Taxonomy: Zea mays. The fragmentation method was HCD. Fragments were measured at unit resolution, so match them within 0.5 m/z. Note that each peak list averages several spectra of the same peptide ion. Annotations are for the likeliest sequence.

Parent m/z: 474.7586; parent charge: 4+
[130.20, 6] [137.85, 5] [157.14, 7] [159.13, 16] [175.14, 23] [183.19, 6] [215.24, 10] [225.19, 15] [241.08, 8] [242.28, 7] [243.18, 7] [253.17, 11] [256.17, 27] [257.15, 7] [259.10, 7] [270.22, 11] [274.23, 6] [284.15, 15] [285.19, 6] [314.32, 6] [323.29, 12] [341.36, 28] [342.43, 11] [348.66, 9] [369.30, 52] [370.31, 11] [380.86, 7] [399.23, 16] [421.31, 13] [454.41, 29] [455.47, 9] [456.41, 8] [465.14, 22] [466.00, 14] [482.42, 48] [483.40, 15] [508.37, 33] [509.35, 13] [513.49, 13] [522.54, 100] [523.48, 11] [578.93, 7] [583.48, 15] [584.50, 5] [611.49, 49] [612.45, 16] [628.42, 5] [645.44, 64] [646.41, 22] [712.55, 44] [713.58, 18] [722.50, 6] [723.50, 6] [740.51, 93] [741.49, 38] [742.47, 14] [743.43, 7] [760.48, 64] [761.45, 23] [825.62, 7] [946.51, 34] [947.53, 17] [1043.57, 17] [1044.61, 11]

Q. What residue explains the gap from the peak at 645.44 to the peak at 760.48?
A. A difference of 115.04 is observed; it matches aspartate (D), residue mass 115.03.

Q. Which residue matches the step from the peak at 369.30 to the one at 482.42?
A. Gap: 113.12 | Match: leucine or isoleucine (L/I) | Residue mass: 113.08

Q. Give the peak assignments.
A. 175.14 = y1, 274.23 = y2, 137.85 = y2++, 421.31 = y3, 508.37 = y4, 645.44 = y5, 323.29 = y5++, 760.48 = y6, 946.51 = y7, 1043.57 = y8, 522.54 = y8++, 348.66 = y8+++, 578.93 = y9++, 270.22 = b2, 369.30 = b3, 482.42 = b4, 611.49 = b5, 740.51 = b6, 157.14 = y1-H2O, 256.17 = y2-H2O, 628.42 = y5-NH3, 513.49 = y8-H2O++, 253.17 = b2-NH3, 722.50 = b6-H2O, 341.36 = a3, 454.41 = a4, 583.48 = a5, 712.55 = a6, 159.13 = imm W, 370.31 = b3 iso1, 483.40 = b4 iso1, 509.35 = y4 iso1, 612.45 = b5 iso1, 646.41 = y5 iso1, 741.49 = b6 iso1, 761.45 = y6 iso1, 947.53 = y7 iso1, 1044.61 = y8 iso1

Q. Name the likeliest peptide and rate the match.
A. RLVLEELPWDHSFVR
Confidence in the match: 99%

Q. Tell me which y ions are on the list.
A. y1, y2, y3, y4, y5, y6, y7, y8 and y9.

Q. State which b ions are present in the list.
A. b2, b3, b4, b5 and b6.

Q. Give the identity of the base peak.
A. m/z 522.54: y8++, the last 8 residues (PWDHSFVR), charge 2+.

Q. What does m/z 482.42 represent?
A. The ion observed at m/z 482.42 is b4. It represents the first 4 residues (RLVL), charge 1+.